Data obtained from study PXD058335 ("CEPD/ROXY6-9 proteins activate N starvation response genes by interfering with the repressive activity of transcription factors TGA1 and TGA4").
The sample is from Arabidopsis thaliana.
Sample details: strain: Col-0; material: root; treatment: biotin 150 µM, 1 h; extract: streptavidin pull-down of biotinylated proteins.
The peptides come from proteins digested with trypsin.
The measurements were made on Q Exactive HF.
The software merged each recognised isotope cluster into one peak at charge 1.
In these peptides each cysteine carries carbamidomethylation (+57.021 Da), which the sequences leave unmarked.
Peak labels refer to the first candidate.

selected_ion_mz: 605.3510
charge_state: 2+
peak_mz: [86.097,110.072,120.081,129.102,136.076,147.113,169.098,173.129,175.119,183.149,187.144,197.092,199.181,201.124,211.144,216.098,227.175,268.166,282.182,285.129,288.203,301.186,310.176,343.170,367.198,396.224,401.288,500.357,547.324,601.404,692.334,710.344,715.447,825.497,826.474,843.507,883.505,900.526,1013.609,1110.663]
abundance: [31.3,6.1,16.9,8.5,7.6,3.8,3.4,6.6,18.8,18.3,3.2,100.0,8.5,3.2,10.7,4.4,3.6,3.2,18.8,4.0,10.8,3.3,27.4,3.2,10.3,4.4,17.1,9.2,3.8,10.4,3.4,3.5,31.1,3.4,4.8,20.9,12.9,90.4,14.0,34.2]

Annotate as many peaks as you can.
86.10 [imm L/I] | 169.10 [a2] | 173.13 [internal TV-CO] | 175.12 [y1] | 183.15 [internal PL-CO] | 197.09 [b2] | 199.18 [internal LL-CO] | 201.12 [internal TV] | 211.14 [internal PL] | 216.10 [internal NT] | 227.18 [internal LL] | 268.17 [internal PLG] | 282.18 [a3] | 288.20 [y2] | 310.18 [b3] | 367.20 [b4] | 396.22 [internal PLGQ] | 401.29 [y3] | 500.36 [y4] | 547.32 [y10-NH3^2+] | 601.40 [y5] | 692.33 [b7-H2O] | 710.34 [b7] | 715.45 [y6] | 825.50 [y7-H2O] | 826.47 [y7-NH3] | 843.51 [y7] | 883.51 [y8-NH3] | 900.53 [y8] | 1013.61 [y9] | 1110.66 [y10]

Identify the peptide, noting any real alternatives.
[Formyl]-APLGQNTVLLR, probability 90%

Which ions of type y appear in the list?
y1, y2, y3, y4, y5, y6, y7, y8, y9 and y10.

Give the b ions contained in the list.
b2, b3, b4 and b7.

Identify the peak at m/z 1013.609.
The peak at m/z 1013.609 belongs to y9, i.e. the last 9 residues (LGQNTVLLR), charge 1+.